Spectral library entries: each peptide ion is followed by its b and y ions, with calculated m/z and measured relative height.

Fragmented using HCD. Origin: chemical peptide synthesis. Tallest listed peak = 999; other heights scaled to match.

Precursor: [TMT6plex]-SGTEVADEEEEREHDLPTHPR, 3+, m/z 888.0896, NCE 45
175.119 460 y1
272.172 749 y2
317.202 210 b1
374.224 110 b2
409.231 140 y3
475.271 140 b3
604.314 839 b4
607.331 340 y5
629.326 70 y10 2+
693.847 70 y11 2+
703.382 470 b5
720.415 999 y6
774.419 150 b6
781.363 50 b12 2+
835.442 180 y7
887.411 70 y14 2+
889.446 490 b7
971.927 240 b15 2+
1018.489 130 b8
1101.544 90 y9
1147.532 110 b9
1276.574 60 b10

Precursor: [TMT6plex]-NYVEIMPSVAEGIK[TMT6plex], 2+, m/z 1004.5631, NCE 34
344.213 539 b1
376.276 759 y1
489.360 120 y2
507.276 659 b2
515.311 10 y8 2+
546.381 629 y3
606.345 539 b3
675.424 210 y4
735.387 999 b4
746.461 270 y5
845.529 70 y6
848.472 799 b5
932.561 60 y7
979.512 619 b6
1029.614 819 y8
1076.565 10 b7
1160.655 290 y9
1163.597 40 b8
1262.665 30 b9
1273.739 110 y10
1333.702 30 b10
1402.781 100 y11
1462.745 30 b11
1501.850 50 y12
1519.766 10 b12
1664.913 20 y13

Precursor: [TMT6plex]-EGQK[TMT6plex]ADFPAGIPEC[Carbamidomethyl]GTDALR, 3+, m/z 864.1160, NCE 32
175.119 91 y1
359.240 136 y3
509.735 136 y9 2+
544.311 999 b6 2+
617.845 227 b7 2+
666.372 45 b8 2+
701.890 136 b9 2+
730.401 363 b10 2+
786.943 454 b11 2+
792.367 91 y7
1018.462 363 y9
1087.615 45 b6
1116.568 45 y19 2+
1188.568 45 y11
1356.658 45 y13
1503.726 91 y14

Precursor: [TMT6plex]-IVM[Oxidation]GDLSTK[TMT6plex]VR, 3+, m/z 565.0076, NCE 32
175.119 80 y1
316.226 10 y3 2+
343.254 60 b1
366.750 20 y4 2+
410.266 10 y5 2+
442.323 40 b2
466.808 999 y6 2+
552.832 30 y8 2+
589.358 10 b3
626.350 20 y9 2+
675.884 50 y10 2+
710.418 30 b9 2+
759.952 50 b10 2+
761.406 210 b5

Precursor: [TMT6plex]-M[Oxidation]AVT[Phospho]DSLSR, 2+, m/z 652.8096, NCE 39
175.119 370 y1
262.151 90 y2
375.235 50 y3
377.206 70 b1
448.243 60 b2
462.267 999 y4
547.311 40 b3
577.294 160 y5